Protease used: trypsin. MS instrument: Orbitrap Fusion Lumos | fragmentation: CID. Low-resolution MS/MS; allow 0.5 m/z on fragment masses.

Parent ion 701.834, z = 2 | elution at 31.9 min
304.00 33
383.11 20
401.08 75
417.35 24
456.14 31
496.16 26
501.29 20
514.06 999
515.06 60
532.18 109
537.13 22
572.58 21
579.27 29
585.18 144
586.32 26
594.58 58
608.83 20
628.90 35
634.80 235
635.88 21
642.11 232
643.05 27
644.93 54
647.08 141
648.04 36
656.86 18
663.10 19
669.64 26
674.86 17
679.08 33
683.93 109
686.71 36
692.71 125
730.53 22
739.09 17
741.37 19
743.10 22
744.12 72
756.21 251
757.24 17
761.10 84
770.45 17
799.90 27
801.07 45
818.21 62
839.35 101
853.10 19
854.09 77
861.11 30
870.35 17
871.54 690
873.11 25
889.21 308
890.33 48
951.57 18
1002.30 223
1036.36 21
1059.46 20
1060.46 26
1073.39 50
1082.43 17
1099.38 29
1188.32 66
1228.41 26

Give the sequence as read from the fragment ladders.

The neutral mass calculated from the precursor m/z 701.834 and charge 2+ is 1401.653 Da.

The y series goes from the C-terminus, and its starting value is water plus a proton (19.018):
y2 304.00: +284.98 = a gap, perhaps C(+125.05) + G, or E + R, or V + W
y ion 585.18: +281.18 = an unassigned stretch
y ion 642.11: +56.93 = G
y ion 756.21: +114.10 = N
y ion 1002.30: +246.09 = a gap, perhaps D + M, or F + V, or M(+15.99) + V
y ion 1073.39: +71.09 = A
y ion 1188.32: +114.93 = D
Subtract the last y ion from the whole peptide (MH+): 214.34 = a gap, perhaps D + V, or L/I + T

Stepping through the b ions from the N-terminus, beginning from a proton (1.007):
b ion 401.08: +400.07 = an unassigned stretch
b ion 532.18: +131.10 = M
b ion 647.08: +114.90 = D
b ion 761.10: +114.02 = N
b ion 818.21: +57.11 = G
b ion 889.21: +71.00 = A
b ion 1099.38: +210.17 = a gap, perhaps L/I + P
b ion 1228.41: +129.03 = E
The gap from the last b ion to the whole peptide (MH+, less water) is 156.24, which corresponds to R

These steps get as far as [gap 214.34]DAMDNGA[gap 210.17]ER, leaving the gaps open.

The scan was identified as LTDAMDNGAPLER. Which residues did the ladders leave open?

The gap of 214.34 is LT, calculated 214.132.
The gap of 210.17 is PL, calculated 210.137.
Calculated mass 1401.656 Da; observed 1401.653 Da.

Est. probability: 0.99
Ion assignments:
ion	m/z
y2	304.00
b4	401.08
y4-H2O	496.16
y4 or b5-H2O	514.06
b5	532.18
y10(2+)	537.13
y5	585.18
y5 M+1	586.32
y11(2+)	594.58
y6	642.11
y6 M+1	643.05
b6	647.08
b6 M+1	648.04
p-H2O(2+)	692.71
b7-H2O	743.10
b7-NH3	744.12
y7	756.21
y7 M+1	757.24
b7	761.10
b8-NH3	801.07
b8	818.21
b9	889.21
b9 M+1	890.33
y9	1002.30
y10	1073.39
b11	1099.38
y11	1188.32
b12	1228.41